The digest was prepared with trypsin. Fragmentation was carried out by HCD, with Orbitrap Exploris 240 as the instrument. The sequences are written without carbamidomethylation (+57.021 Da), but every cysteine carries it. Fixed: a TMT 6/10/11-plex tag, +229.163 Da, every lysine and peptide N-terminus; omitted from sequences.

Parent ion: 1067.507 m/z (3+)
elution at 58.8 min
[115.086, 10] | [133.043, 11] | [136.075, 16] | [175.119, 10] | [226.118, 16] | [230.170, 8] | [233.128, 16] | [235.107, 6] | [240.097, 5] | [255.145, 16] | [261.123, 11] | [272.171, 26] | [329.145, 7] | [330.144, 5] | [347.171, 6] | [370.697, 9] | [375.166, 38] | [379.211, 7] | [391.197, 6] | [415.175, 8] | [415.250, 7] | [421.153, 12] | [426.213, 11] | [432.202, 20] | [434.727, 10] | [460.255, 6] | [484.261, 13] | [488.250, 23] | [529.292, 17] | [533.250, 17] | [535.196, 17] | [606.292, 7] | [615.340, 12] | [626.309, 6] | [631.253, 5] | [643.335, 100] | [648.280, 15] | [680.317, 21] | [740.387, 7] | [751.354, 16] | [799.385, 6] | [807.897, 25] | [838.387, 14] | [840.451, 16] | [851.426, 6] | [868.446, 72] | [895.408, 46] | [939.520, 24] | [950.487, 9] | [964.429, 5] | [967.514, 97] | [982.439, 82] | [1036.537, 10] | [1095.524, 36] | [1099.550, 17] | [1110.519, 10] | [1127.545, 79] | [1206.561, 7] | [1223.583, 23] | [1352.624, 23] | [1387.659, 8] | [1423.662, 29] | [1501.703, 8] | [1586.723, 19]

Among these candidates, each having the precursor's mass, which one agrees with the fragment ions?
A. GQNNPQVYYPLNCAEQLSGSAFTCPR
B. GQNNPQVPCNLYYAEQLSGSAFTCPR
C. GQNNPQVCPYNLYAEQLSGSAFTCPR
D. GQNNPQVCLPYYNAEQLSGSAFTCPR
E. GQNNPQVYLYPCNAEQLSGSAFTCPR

GQNNPQVCPYNLYAEQLSGSAFTCPR, labeled C. How many b and y ions match? 19 for A, 20 for B, 23 for C, 20 for D and 19 for E.

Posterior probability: 99%
Interpreted peaks: 175.119 y1, 272.171 y2, 432.202 y3, 533.250 y4, 680.317 y5, 751.354 y6, 838.387 y7, 895.408 y8, 982.439 y9, 1095.524 y10, 1223.583 y11, 1352.624 y12, 1423.662 y13, 1586.723 y14, 415.250 b2, 529.292 b3, 643.335 b4, 740.387 b5, 868.446 b6, 967.514 b7, 1127.545 b8, 1387.659 b10, 1501.703 b11, 255.145 y2-NH3, 415.175 y3-NH3, 964.429 y9-H2O, 1206.561 y11-NH3, 626.309 b4-NH3, 851.426 b6-NH3, 950.487 b7-NH3, 1110.519 b8-NH3, 615.340 a4, 840.451 a6, 939.520 a7, 1099.550 a8, 226.118 internal PQ, 233.128 internal PY-CO, 235.107 internal YA, 261.123 internal PY, 329.145 internal AEQ, 375.166 internal PYN, 391.197 internal YNL, 421.153 internal CPY, 488.250 internal PYNL, 535.196 internal CPYN, 133.043 immonium C(cam), 136.075 immonium Y, 230.170 intact tag